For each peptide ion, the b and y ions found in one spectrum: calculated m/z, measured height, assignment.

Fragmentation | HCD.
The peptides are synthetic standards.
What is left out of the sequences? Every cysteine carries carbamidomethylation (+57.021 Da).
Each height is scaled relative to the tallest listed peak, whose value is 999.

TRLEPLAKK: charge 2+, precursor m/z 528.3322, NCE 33
- {147.113, 383} y1
- {250.645, 9} b4^2
- {258.156, 41} b2
- {275.208, 236} y2
- {299.171, 82} b5^2
- {346.245, 101} y3
- {355.713, 13} b6^2
- {371.240, 21} b3
- {391.232, 21} b7^2
- {455.279, 14} b8^2
- {459.329, 7} y4
- {477.808, 10} y8^2
- {500.283, 423} b4
- {556.382, 116} y5
- {597.336, 84} b5
- {685.424, 14} y6
- {710.420, 510} b6
- {781.457, 999} b7
- {909.552, 539} b8

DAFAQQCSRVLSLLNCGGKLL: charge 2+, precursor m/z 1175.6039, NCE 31
- {245.186, 40} y2
- {334.140, 190} b3
- {373.281, 128} y3
- {405.177, 107} b4
- {430.302, 84} y4
- {487.324, 104} y5
- {647.354, 159} y6
- {661.294, 51} b6
- {761.397, 254} y7
- {874.482, 148} y8
- {909.490, 61} y16^2
- {932.446, 75} b16^2
- {973.519, 117} y17^2
- {987.566, 81} y9
- {1009.038, 106} y18^2
- {1053.515, 101} b19^2
- {1064.458, 75} b9
- {1074.598, 204} y10
- {1082.572, 81} y19^2
- {1110.057, 999} b20^2
- {1163.526, 79} b10
- {1276.610, 241} b11
- {1363.642, 104} b12
- {1476.726, 98} b13
- {1589.810, 68} b14

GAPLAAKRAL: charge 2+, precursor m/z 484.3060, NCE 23
- {129.066, 10} b2
- {226.119, 35} b3
- {315.208, 8} y6^2
- {339.203, 22} b4
- {359.240, 19} y3
- {371.750, 7} y7^2
- {383.240, 20} b8^2
- {410.240, 40} b5
- {418.759, 27} b9^2
- {420.277, 999} y8^2
- {455.795, 17} y9^2
- {481.277, 23} b6
- {487.335, 26} y4
- {558.372, 77} y5
- {609.372, 2} b7
- {629.409, 105} y6
- {742.493, 31} y7
- {839.546, 29} y8

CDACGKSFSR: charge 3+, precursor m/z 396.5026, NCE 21
- {175.119, 128} y1
- {262.151, 135} y2
- {276.065, 151} b2
- {341.188, 311} y6^2
- {346.628, 47} b6^2
- {347.102, 98} b3
- {409.219, 180} y3
- {421.203, 449} y7^2
- {456.721, 999} y8^2
- {496.251, 423} y4
- {514.235, 927} y9^2
- {681.368, 58} y6

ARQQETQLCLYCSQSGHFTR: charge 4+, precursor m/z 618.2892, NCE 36
- {175.119, 370} y1
- {228.146, 108} b2
- {276.167, 110} y2
- {356.204, 101} b3
- {357.680, 189} b6^2
- {423.235, 319} y3
- {460.223, 107} y8^2
- {484.263, 328} b4
- {540.238, 425} y9^2
- {560.294, 166} y4
- {613.305, 488} b5
- {617.315, 393} y5
- {621.770, 297} y10^2
- {696.340, 312} b11^2
- {704.347, 707} y6
- {714.353, 345} b6
- {758.327, 220} y12^2
- {832.406, 254} y7
- {842.411, 842} b7
- {919.438, 999} y8
- {955.496, 252} b8
- {1024.457, 339} b17^2
- {1079.469, 743} y9
- {1242.532, 496} y10
- {1355.616, 99} y11

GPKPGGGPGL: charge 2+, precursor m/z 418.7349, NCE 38
- {132.102, 252} y1
- {155.081, 516} b2
- {189.123, 35} y2
- {219.129, 4} b5^2
- {247.640, 11} b6^2
- {276.150, 23} b7^2
- {283.176, 189} b3
- {286.176, 423} y3
- {324.677, 21} b8^2
- {343.198, 76} y4
- {380.229, 26} b4
- {390.224, 5} y9^2
- {400.219, 19} y5
- {437.251, 79} b5
- {457.241, 32} y6
- {494.272, 154} b6
- {551.294, 999} b7
- {554.293, 187} y7
- {648.346, 18} b8
- {682.388, 109} y8
- {705.368, 163} b9

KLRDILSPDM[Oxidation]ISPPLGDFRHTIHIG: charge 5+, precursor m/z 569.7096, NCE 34
- {189.123, 151} y2
- {242.186, 15} b2
- {257.161, 37} b4^2
- {313.703, 45} b5^2
- {326.182, 276} y3
- {346.870, 17} b9^3
- {370.245, 87} b6^2
- {395.881, 203} b10^3
- {398.287, 10} b3
- {413.761, 228} b7^2
- {439.266, 49} y4
- {454.914, 37} y12^3
- {462.587, 221} b12^3
- {487.265, 211} y13^3
- {490.775, 129} y8^2
- {494.938, 13} b13^3
- {513.314, 60} b4
- {519.801, 894} b9^2
- {527.289, 17} b14^3
- {540.314, 14} y5
- {576.799, 52} y10^2
- {593.318, 855} b10^2
- {622.333, 136} b17^3
- {626.398, 49} b5
- {633.341, 59} y11^2
- {649.860, 133} b11^2
- {677.373, 26} y6
- {681.867, 409} y12^2
- {693.376, 143} b12^2
- {730.394, 999} y13^2
- {739.482, 86} b6
- {773.910, 87} y14^2
- {790.429, 29} b14^2
- {826.515, 108} b7
- {830.452, 16} y15^2
- {980.542, 46} y8
- {1038.594, 61} b9
- {1152.591, 24} y10
- {1185.630, 10} b10
- {1265.675, 13} y11

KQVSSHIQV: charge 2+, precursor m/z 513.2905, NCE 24
- {246.145, 350} y2
- {356.229, 63} b3
- {359.229, 92} y3
- {390.722, 88} b7^2
- {454.751, 999} b8^2
- {667.352, 170} b6
- {670.352, 116} y6
- {769.420, 224} y7
- {780.436, 534} b7
- {897.479, 344} y8

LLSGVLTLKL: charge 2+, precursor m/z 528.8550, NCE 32
- {132.102, 103} y1
- {227.175, 519} b2
- {260.197, 182} y2
- {314.207, 44} b3
- {371.229, 52} b4
- {373.281, 151} y3
- {463.308, 39} b9^2
- {474.329, 153} y4
- {587.413, 157} y5
- {686.481, 36} y6
- {743.503, 152} y7
- {830.535, 999} y8
- {925.608, 39} b9
- {943.619, 190} y9

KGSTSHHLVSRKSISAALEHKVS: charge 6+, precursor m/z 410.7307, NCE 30
- {106.050, 867} y1
- {186.124, 104} b2
- {200.103, 58} b6^3
- {205.118, 167} y2
- {231.121, 75} b5^2
- {235.640, 439} y4^2
- {273.156, 71} b3
- {300.161, 130} y5^2
- {333.213, 669} y3
- {356.703, 482} y6^2
- {368.180, 350} b7^2
- {374.203, 118} b4
- {392.222, 855} y7^2
- {397.551, 82} b11^3
- {424.722, 183} b8^2
- {427.740, 562} y8^2
- {469.260, 121} b13^3
- {470.272, 999} y4
- {471.256, 557} y9^2
- {474.257, 284} b9^2
- {504.955, 157} y14^3
- {537.977, 69} y15^3
- {559.645, 119} b16^3
- {583.324, 120} b17^3
- {598.294, 446} b6
- {599.315, 641} y5
- {621.358, 197} y17^3
- {712.399, 365} y6
- {713.412, 155} y13^2
- {783.436, 252} y7
- {941.505, 62} y9